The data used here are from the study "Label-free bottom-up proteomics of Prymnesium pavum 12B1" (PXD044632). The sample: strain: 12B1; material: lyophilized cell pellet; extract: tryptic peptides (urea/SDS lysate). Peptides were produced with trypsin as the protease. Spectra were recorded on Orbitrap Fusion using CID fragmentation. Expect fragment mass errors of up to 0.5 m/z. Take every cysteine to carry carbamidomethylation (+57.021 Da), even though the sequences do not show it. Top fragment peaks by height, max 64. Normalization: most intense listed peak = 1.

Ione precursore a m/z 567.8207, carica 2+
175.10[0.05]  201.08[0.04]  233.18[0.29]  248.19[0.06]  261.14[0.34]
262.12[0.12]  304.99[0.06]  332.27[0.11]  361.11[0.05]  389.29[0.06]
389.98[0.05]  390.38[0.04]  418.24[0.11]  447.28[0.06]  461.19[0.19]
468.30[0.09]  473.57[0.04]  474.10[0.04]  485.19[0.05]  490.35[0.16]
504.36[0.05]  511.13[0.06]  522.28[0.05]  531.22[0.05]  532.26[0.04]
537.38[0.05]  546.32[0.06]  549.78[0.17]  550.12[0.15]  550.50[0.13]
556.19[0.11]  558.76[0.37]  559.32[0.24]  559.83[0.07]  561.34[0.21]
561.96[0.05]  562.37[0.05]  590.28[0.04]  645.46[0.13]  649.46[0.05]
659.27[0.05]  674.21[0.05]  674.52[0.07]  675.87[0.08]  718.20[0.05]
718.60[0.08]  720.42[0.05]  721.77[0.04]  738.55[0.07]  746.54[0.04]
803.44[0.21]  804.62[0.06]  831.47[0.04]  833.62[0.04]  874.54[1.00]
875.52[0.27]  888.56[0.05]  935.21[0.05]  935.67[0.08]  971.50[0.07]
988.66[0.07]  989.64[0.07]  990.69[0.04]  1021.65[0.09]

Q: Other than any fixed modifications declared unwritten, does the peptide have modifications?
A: No modification to report.

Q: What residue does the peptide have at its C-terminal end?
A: K = lysine.

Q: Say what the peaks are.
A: y2+ +TK at 248.19, y4+ +EL at 490.35, y5+ +A at 561.34, y6+ +L at 674.52, y7+ +E at 803.44, y8+ +A at 874.54, y9+ +F at 1021.65, b2+ +IF at 261.14, b3+ +A at 332.27, b4+ +E at 461.19, b6+ +LA at 645.46, b9+ +ELT at 988.66, a2+ at 233.18, prec-H2O++ at 558.76, y7+ isotope at 804.62, y8+ isotope at 875.52

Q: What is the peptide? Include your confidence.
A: IFAELAELTK (0.99)

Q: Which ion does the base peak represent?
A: The peak at m/z 874.54 comes from y8+, that is, the last 8 residues (AELAELTK), charge 1+.

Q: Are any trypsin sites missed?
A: No, none.

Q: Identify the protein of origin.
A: Formin-like protein (AB1Y20_000573, A0AB34K9F9), residues 902 to 911.

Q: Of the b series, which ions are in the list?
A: b2, b3, b4, b6 and b9.